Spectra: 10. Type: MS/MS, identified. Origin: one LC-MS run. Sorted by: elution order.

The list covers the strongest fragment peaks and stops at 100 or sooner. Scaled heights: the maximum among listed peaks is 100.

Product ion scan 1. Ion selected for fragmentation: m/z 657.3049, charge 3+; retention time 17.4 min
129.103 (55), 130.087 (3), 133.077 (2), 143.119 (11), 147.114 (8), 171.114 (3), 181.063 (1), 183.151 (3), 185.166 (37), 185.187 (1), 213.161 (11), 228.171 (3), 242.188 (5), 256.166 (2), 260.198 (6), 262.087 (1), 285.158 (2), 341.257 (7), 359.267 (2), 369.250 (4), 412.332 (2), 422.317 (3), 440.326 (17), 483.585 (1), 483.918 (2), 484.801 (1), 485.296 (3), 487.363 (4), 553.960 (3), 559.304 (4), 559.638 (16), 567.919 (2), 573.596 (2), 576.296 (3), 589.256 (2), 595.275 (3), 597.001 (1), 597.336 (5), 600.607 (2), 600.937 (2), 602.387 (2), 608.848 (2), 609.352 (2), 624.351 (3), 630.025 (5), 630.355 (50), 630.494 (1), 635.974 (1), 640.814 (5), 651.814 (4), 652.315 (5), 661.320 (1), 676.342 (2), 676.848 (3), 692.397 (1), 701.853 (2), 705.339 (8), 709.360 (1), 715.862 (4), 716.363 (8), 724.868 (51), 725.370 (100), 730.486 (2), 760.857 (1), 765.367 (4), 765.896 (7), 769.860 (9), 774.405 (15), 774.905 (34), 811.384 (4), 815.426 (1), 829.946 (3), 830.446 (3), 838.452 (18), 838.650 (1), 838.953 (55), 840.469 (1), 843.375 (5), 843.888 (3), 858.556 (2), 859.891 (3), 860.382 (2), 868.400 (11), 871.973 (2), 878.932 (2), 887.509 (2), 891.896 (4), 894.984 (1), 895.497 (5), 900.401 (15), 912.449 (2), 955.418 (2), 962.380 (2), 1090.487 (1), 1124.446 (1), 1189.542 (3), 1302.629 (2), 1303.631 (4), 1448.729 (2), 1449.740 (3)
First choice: AVNM(+15.99)EEESLRAEQYER
Estimated probability: 90%
Competing matches: none close
Backbone bonds with an ion: 6 of 15; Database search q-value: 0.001
Marked peaks:
576.296,y9 2+
640.814,y10 2+
705.339,y11 2+
769.860,y12 2+
843.375,y13 2+
900.401,y14 2+
600.607,y14 3+
171.114,b2
285.158,b3
760.857,y12-H2O 2+
811.384,y13-CH4SO 2+
868.400,y14-CH4SO 2+
891.896,y14-NH3 2+
143.119,a2
635.974,precursor-CH4SO 3+
600.937,y14 3+ isotope

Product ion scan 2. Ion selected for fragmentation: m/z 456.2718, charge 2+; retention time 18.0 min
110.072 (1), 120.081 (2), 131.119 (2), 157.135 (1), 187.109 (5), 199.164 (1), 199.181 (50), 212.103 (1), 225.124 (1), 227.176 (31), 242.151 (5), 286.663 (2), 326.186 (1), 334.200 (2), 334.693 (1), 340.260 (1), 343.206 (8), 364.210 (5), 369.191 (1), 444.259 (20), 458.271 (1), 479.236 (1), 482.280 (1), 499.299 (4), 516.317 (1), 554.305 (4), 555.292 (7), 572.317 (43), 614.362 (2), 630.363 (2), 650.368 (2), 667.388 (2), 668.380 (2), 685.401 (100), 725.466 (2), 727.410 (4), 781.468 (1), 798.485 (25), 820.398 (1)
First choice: LAPNIEVR
Estimated probability: 90%
Competing matches: none close
Backbone bonds with an ion: 3 of 7; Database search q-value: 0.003
Marked peaks:
516.317,y4
630.363,y5
727.410,y6
364.210,y6 2+
157.135,a2

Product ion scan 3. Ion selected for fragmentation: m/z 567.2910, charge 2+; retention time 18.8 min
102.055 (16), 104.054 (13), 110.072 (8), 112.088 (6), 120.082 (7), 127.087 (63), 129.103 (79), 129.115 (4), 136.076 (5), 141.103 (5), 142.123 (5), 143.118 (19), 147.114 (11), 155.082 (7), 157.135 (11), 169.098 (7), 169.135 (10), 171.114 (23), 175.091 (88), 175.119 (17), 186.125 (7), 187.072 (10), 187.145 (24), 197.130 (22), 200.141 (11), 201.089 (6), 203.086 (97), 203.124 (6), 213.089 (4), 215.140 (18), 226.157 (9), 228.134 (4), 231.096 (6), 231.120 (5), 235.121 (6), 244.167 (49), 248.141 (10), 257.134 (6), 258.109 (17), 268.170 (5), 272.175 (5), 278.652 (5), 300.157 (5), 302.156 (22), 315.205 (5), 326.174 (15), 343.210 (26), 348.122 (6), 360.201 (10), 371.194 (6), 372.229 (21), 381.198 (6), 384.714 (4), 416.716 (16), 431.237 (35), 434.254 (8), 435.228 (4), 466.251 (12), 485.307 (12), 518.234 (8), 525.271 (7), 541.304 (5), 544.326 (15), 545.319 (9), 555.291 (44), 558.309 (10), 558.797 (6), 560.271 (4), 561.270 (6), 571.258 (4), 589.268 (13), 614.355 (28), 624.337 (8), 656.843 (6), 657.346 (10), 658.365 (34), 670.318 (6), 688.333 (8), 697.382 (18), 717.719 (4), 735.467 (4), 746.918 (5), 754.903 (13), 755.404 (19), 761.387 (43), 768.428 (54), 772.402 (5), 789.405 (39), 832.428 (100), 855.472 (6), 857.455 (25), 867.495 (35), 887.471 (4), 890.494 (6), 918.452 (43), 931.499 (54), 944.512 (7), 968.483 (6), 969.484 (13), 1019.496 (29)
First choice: AMVAM(+15.99)ELGAPK
Estimated probability: 99%
Competing matches: none close
Backbone bonds with an ion: 9 of 10; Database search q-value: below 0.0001
Marked peaks:
147.114,y1
244.167,y2
315.205,y3
372.229,y4
485.307,y5
614.355,y6
761.387,y7
381.198,y7 2+
832.428,y8
416.716,y8 2+
931.499,y9
466.251,y9 2+
203.086,b2
302.156,b3
129.103,y1-H2O
226.157,y2-H2O
768.428,y8-CH4SO
867.495,y9-CH4SO
434.254,y9-CH4SO 2+
175.091,a2
300.157,ELG internal
348.122,AM(+15.99)E internal
371.194,ELGA internal
102.055,Imm-E
104.054,Imm-M

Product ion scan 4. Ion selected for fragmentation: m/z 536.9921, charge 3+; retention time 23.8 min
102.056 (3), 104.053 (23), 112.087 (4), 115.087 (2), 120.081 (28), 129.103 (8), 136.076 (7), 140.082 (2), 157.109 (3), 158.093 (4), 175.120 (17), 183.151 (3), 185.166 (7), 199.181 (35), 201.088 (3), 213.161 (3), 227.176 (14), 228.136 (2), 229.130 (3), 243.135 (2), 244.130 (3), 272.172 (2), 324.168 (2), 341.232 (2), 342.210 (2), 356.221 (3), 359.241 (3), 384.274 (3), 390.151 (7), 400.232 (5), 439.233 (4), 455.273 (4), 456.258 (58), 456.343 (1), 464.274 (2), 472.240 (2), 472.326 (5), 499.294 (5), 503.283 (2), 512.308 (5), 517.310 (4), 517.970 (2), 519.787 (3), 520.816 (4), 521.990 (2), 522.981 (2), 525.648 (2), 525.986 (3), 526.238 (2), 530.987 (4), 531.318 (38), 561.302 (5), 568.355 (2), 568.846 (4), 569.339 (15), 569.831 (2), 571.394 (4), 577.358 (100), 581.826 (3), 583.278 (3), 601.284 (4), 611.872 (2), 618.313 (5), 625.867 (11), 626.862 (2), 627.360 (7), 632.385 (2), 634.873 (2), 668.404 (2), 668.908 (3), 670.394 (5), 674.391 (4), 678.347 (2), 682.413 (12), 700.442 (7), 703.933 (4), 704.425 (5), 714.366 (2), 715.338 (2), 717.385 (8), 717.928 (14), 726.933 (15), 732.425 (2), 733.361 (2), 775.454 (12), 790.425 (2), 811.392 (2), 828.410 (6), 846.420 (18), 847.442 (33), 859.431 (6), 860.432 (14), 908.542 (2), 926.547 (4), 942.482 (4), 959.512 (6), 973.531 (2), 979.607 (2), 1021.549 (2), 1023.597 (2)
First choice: RLADLPSREVLLAR
Estimated probability: 99%
Competing matches: none close
Backbone bonds with an ion: 11 of 13; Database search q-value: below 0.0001
Marked peaks:
175.120,y1
359.241,y3
472.326,y4
571.394,y5
700.442,y6
520.816,y9 2+
577.358,y10 2+
634.873,y11 2+
670.394,y12 2+
726.933,y13 2+
341.232,b3
456.258,b4
569.339,b5
455.273,b8 2+
519.787,b9 2+
625.867,b11 2+
682.413,b12 2+
717.928,b13 2+
157.109,y1-H2O
158.093,y1-NH3
229.130,y2-NH3
926.547,y8-NH3
1023.597,y9-NH3
512.308,y9-NH3 2+
568.355,y10-H2O 2+
568.846,y10-NH3 2+
439.233,b4-NH3
1021.549,b9-NH3
530.987,precursor-H2O 3+
531.318,precursor-NH3 3+
185.166,VL-CO internal
199.181,LL-CO internal
213.161,VL internal
227.176,LL internal
102.056,Imm-E
112.087,Imm-R-NH3

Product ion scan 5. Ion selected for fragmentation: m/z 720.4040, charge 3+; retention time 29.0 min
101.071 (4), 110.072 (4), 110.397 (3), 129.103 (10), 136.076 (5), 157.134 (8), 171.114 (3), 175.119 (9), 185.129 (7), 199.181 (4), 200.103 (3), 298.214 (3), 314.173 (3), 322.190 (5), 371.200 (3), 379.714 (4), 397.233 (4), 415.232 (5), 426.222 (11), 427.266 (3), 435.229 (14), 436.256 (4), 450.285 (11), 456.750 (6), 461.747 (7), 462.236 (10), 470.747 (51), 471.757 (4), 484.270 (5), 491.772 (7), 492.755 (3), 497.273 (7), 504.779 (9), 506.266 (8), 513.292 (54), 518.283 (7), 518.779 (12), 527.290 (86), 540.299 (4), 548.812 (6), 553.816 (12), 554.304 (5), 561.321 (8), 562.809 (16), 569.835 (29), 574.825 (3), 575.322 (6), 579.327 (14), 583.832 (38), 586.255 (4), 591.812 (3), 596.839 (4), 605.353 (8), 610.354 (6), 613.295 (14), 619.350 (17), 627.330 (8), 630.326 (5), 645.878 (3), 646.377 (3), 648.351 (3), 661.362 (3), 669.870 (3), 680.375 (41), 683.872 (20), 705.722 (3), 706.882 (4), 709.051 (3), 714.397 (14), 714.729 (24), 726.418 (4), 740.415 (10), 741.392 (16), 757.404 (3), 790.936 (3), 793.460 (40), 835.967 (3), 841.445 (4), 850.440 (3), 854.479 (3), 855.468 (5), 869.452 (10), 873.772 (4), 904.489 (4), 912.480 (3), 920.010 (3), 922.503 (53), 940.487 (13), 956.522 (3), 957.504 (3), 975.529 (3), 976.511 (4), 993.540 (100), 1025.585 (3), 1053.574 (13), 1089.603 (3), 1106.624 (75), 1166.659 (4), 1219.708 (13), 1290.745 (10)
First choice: PTREEKQAILAELTEKFR
Estimated probability: 99%
Competing matches: none close
Backbone bonds with an ion: 13 of 17; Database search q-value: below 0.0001
Marked peaks:
175.119,y1
322.190,y2
450.285,y3
579.327,y4
680.375,y5
793.460,y6
397.233,y6 2+
922.503,y7
993.540,y8
497.273,y8 2+
1106.624,y9
553.816,y9 2+
1219.708,y10
610.354,y10 2+
1290.745,y11
645.878,y11 2+
613.295,b5
741.392,b6
371.200,b6 2+
869.452,b7
435.229,b7 2+
940.487,b8
470.747,b8 2+
1053.574,b9
527.290,b9 2+
1166.659,b10
583.832,b10 2+
619.350,b11 2+
683.872,b12 2+
740.415,b13 2+
790.936,b14 2+
855.468,b15 2+
561.321,y4-H2O
904.489,y7-H2O
975.529,y8-H2O
976.511,y8-NH3
1089.603,y9-NH3
426.222,b7-H2O 2+
462.236,b8-NH3 2+
518.283,b9-H2O 2+
518.779,b9-NH3 2+
574.825,b10-H2O 2+
575.322,b10-NH3 2+
171.114,a2
714.397,precursor-H2O 3+
714.729,precursor-NH3 3+
157.134,AI-CO internal
185.129,AI internal
200.103,QA internal
298.214,AIL internal
314.173,LAE internal
506.266,TEKF internal
101.071,Imm-Q
646.377,y11 2+ isotope

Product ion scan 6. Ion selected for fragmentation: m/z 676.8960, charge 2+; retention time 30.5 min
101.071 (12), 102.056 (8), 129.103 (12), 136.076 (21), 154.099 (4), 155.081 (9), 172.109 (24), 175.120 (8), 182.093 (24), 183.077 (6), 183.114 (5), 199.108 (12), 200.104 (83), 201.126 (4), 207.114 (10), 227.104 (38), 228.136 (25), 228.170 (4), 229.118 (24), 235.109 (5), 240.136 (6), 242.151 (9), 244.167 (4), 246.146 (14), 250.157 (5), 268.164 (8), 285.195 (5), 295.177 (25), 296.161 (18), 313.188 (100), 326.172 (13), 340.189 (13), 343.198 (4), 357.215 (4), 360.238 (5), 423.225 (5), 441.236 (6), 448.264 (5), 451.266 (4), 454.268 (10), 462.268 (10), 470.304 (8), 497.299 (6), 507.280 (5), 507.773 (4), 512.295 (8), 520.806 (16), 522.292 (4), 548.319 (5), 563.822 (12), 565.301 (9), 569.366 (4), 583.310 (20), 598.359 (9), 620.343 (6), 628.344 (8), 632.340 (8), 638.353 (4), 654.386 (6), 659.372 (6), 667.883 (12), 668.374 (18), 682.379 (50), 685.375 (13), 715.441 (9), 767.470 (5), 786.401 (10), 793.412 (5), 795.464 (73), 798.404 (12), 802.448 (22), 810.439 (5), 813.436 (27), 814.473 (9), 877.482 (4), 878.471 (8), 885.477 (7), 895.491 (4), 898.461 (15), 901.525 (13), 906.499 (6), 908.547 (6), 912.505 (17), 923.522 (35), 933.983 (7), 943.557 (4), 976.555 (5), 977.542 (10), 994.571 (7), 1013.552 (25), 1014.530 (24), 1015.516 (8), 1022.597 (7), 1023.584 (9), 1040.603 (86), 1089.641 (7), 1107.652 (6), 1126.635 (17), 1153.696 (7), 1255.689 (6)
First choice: QAIPEIKEVVQV
Estimated probability: 90%
Competing matches: none close
Backbone bonds with an ion: 4 of 11; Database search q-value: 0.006
Marked peaks:
246.146,y2
943.557,y8
1040.603,y9
520.806,y9 2+
1153.696,y10
200.104,b2
313.188,b3
1107.652,b10
228.136,y2-H2O
229.118,y2-NH3
1022.597,y9-H2O
1023.584,y9-NH3
512.295,y9-NH3 2+
182.093,b2-H2O
183.077,b2-NH3
295.177,b3-H2O
296.161,b3-NH3
1089.641,b10-H2O
101.071,a1
172.109,a2
285.195,a3
667.883,precursor-H2O 2+
668.374,precursor-NH3 2+
340.189,IPE internal
357.215,KEV internal
470.304,IKEV internal
102.056,Imm-E

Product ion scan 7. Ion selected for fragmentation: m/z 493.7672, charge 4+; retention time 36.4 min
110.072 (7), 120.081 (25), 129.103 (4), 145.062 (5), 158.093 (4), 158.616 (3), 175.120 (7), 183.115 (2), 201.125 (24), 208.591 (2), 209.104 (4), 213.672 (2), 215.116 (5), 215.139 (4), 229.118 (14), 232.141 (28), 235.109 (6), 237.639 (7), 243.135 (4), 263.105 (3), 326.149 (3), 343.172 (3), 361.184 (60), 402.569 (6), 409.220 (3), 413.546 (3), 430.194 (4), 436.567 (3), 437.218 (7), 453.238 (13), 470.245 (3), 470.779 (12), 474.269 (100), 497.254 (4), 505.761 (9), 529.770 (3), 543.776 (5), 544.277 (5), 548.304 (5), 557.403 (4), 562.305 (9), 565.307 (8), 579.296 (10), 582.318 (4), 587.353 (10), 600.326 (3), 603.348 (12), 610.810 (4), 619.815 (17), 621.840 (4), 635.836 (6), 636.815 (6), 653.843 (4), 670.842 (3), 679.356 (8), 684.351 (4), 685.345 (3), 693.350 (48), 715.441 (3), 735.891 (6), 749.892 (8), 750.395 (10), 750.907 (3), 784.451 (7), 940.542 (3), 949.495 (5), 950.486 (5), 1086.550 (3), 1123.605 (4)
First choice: DLAHKMGKEIDFIIEGR
Estimated probability: 99%
Competing matches: none close
Backbone bonds with an ion: 11 of 16; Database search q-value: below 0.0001
Marked peaks:
175.120,y1
232.141,y2
361.184,y3
474.269,y4
237.639,y4 2+
587.353,y5
229.118,b2
437.218,b4
565.307,b5
505.761,b9 2+
1123.605,b10
562.305,b10 2+
619.815,b11 2+
413.546,b11 3+
693.350,b12 2+
749.892,b13 2+
158.093,y1-NH3
215.116,y2-NH3
343.172,y3-H2O
610.810,b11-H2O 2+
684.351,b12-H2O 2+
201.125,a2
409.220,a4
209.104,AH internal
215.139,EI-CO internal
235.109,DF-CO internal
243.135,EI internal
263.105,DF internal
110.072,Imm-H
120.081,Imm-F
750.395,b13 2+ isotope

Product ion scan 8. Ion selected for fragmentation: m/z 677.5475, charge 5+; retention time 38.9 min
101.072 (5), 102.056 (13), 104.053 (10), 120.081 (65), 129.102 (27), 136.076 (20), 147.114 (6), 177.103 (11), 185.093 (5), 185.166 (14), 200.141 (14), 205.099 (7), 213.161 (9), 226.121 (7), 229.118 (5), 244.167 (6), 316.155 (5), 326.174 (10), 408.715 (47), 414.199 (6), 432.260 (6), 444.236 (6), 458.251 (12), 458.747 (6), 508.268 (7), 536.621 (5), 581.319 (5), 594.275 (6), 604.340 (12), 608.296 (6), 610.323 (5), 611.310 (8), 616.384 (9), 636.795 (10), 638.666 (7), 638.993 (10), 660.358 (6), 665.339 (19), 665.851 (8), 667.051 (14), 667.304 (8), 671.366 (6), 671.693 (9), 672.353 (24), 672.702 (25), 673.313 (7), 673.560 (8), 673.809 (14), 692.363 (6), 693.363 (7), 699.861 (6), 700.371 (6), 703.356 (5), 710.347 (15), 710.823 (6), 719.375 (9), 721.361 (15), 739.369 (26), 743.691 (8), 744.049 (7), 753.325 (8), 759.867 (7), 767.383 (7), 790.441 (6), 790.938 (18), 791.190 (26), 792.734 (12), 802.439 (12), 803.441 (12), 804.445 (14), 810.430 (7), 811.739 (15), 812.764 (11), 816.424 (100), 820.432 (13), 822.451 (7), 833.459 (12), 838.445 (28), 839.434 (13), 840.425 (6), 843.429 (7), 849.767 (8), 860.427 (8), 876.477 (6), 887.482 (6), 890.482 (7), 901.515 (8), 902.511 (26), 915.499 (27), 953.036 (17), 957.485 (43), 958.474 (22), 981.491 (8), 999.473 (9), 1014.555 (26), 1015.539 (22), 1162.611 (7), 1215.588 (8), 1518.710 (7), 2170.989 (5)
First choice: AGPSTPVEVLGFSEVPHAGDQFFVVPDEKTAR
Estimated probability: 99%
Competing matches: none close
Backbone bonds with an ion: 18 of 31; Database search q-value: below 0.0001
Marked peaks:
604.340,y5
719.375,y6
816.424,y7
408.715,y7 2+
915.499,y8
458.251,y8 2+
1014.555,y9
581.319,y10 2+
840.425,y15 2+
957.485,y17 2+
638.666,y17 3+
671.693,y18 3+
743.691,y20 3+
792.734,y21 3+
811.739,y22 3+
958.474,y26 3+
226.121,b3
414.199,b5
610.323,b7
739.369,b8
838.445,b9
767.383,y13-H2O 2+
721.361,b8-H2O
820.432,b9-H2O
101.072,a2
177.103,GF-CO internal
185.093,PS internal
185.166,VL-CO internal
205.099,GF internal
213.161,VL internal
229.118,VE internal
316.155,SEV internal
326.174,PVE internal
611.310,PSTPVE internal
102.056,Imm-E
120.081,Imm-F

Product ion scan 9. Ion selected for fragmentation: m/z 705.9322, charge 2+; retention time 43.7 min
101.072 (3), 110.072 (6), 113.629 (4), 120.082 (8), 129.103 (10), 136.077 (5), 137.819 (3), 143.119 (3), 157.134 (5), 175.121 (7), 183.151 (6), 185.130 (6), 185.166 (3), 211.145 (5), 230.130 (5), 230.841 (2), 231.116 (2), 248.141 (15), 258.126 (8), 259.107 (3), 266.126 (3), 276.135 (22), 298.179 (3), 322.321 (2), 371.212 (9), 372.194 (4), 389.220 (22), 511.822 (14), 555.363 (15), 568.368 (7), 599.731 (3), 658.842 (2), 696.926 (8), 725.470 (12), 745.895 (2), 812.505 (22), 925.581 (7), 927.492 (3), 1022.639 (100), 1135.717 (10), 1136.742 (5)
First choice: QFLPLSGLPVLAR
Estimated probability: 99%
Competing matches: none close
Backbone bonds with an ion: 7 of 12; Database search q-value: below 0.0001
Marked peaks:
175.121,y1
555.363,y5
725.470,y7
812.505,y8
925.581,y9
1022.639,y10
511.822,y10 2+
1135.717,y11
568.368,y11 2+
276.135,b2
389.220,b3
258.126,b2-H2O
259.107,b2-NH3
371.212,b3-H2O
372.194,b3-NH3
101.072,a1
248.141,a2
696.926,precursor-H2O 2+
157.134,LA-CO internal
183.151,LP-CO internal
185.130,LA internal
211.145,LP internal
298.179,PLS internal
120.082,Imm-F

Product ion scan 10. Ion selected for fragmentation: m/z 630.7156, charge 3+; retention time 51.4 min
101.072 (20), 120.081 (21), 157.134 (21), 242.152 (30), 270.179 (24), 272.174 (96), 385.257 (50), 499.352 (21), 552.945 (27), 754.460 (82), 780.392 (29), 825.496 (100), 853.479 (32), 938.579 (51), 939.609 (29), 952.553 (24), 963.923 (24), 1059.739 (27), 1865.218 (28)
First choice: LQLAGALEGVIAQQLLPR
Estimated probability: 90%
Competing matches: none close
Backbone bonds with an ion: 7 of 17; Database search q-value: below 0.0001
Marked peaks:
272.174,y2
385.257,y3
754.460,y6
825.496,y7
938.579,y8
242.152,b2
853.479,b9
952.553,b10
101.072,Imm-Q

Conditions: Biological source: Desulfofundulus sp. TPOSR. Sample conditions: strain: TPOSR (DSM 110707); genome: GCF_011393055.1; material: cells; treatment: lactate (20 mM) as electron donor; time: mid-exponential phase. Protease for the digest: trypsin. Spectra from Orbitrap Exploris 480, fragmentation method HCD.